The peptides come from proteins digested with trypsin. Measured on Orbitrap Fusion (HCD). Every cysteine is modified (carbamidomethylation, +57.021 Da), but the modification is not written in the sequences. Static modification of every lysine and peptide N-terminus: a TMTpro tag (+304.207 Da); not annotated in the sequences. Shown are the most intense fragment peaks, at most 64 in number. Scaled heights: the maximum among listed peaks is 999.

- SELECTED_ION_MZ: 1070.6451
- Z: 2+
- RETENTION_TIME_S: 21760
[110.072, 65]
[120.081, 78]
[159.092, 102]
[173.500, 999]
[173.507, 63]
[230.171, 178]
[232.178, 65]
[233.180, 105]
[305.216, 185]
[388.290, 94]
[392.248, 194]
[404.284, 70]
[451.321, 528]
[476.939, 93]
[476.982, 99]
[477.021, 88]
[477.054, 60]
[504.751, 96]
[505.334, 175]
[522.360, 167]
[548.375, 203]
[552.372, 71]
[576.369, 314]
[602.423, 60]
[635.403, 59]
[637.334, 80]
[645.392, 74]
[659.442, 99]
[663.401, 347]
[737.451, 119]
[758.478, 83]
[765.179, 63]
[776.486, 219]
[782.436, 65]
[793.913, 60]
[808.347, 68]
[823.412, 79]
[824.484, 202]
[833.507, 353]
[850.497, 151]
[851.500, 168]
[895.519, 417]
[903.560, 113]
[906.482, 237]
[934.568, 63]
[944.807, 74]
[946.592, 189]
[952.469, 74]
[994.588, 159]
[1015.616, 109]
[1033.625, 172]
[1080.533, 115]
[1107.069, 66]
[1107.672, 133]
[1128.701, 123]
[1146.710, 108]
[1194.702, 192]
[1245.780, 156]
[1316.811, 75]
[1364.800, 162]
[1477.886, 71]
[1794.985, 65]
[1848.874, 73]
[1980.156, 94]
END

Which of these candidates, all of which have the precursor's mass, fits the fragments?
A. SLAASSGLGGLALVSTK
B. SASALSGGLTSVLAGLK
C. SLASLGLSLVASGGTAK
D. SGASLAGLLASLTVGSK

C; SLASLGLSLVASGGTAK. Counting the matched b and y ions gives 5 for A, 2 for B, 21 for C and 2 for D.

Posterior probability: 99%
Annotated peaks:
305.216 → intact tag
392.248 → b1
451.321 → y1
505.334 → b2
522.360 → y2
548.375 → a3
576.369 → b3
635.403 → a4
645.392 → b4-H2O
663.401 → b4
737.451 → y5
758.478 → b5-H2O
776.486 → b5
824.484 → y6
833.507 → b6
895.519 → y7
946.592 → b7
994.588 → y8
1015.616 → b8-H2O
1033.625 → b8
1107.672 → y9
1128.701 → b9-H2O
1146.710 → b9
1194.702 → y10
1245.780 → b10
1316.811 → b11
1364.800 → y12
1477.886 → y13